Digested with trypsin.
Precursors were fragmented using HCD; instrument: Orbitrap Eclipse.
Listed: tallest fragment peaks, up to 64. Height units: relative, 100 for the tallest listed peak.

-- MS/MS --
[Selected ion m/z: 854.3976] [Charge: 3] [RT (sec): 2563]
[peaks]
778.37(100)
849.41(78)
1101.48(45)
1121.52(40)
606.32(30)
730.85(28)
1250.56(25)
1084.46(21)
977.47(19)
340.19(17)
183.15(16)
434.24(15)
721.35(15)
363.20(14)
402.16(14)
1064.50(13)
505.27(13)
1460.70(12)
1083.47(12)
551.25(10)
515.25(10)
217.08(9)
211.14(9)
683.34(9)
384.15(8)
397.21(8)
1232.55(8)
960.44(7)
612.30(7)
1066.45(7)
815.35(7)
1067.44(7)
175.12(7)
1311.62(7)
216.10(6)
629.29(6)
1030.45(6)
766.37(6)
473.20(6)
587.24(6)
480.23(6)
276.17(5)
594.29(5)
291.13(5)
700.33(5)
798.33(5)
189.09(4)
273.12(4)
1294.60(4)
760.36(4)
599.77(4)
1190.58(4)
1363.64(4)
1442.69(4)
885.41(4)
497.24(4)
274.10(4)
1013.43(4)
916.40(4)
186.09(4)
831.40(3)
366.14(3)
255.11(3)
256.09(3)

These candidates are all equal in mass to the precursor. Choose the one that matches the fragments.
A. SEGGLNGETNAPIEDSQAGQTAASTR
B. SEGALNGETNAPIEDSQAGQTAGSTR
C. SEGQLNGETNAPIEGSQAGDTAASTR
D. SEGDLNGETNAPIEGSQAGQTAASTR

C
Looking at matched b and y ions, we get 10 for A, 6 for B, 27 for C and 8 for D.

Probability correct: 0.99
Fragment matches: 778.37: y8; 849.41: y9; 1101.48: b11; 1121.52: y12; 606.32: y6; 730.85: y15 2+; 1250.56: y13; 1084.46: b11-NH3; 977.47: y10; 340.19: internal-PIE; 183.15: internal-PI-CO; 434.24: y4; 721.35: y7; 363.20: y3; 402.16: b4; 1064.50: y11; 505.27: y5; 1460.70: y15; 1083.47: b11-H2O; 515.25: b5; 217.08: b2; 211.14: internal-PI; 384.15: b4-H2O; 397.21: internal-PIEG; 1232.55: y13-H2O; 960.44: y10-NH3; 612.30: internal-PIEGSQ; 815.35: b8; 175.12: y1; 1311.62: b13; 216.10: internal-TN; 629.29: b6; 1030.45: b10; 766.37: y16 2+; 480.23: y10-H2O 2+; 276.17: y2; 798.33: b8-NH3; 189.09: a2; 273.12: internal-GSQ; 1294.60: b13-NH3; 760.36: y8-H2O; 1363.64: y14; 1442.69: y15-H2O; 497.24: b5-H2O; 274.10: b3; 1013.43: b10-NH3; 916.40: b9; 186.09: internal-GQ; 831.40: y9-H2O; 255.11: internal-GSQ-H2O; 256.09: b3-H2O